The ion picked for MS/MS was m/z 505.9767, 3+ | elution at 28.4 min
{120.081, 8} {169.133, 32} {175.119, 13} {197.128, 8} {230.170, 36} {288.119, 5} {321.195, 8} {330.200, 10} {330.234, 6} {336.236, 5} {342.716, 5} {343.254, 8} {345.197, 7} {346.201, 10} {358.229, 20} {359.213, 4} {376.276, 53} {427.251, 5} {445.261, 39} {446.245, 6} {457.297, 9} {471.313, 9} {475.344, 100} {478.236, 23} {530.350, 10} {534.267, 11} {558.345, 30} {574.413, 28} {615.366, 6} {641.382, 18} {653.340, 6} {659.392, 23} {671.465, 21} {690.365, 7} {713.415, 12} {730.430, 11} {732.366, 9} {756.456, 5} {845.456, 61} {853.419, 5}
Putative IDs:
1. (+229.16)-QSLTADPVVK(+229.16): confident
Share of listed intensity explained: 74%; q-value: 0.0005; Protein: Heat shock 70 kDa protein 4 (Hspa4, O88600); Taxon: Rattus norvegicus; Measured neutral mass: 1514.908 Da
Identified fragments: 475.344 y2, 845.456 b6, 376.276 y1, 445.261 b2, 230.170 intact tag, 169.133 int. PV-CO, 558.345 b3, 574.413 y3, 659.392 b4, 671.465 y4, 358.229 b1, 641.382 b4-H2O, 730.430 b5, 530.350 a3, 197.128 int. PV, 330.234 a1, 427.251 b2-H2O, 288.119 int. TAD, 336.236 y4++

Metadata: Sample species: Rattus norvegicus. Sample details: material: whole brain. The enzyme used for digestion was trypsin. MS2 spectra: HCD, acquired on Orbitrap Fusion.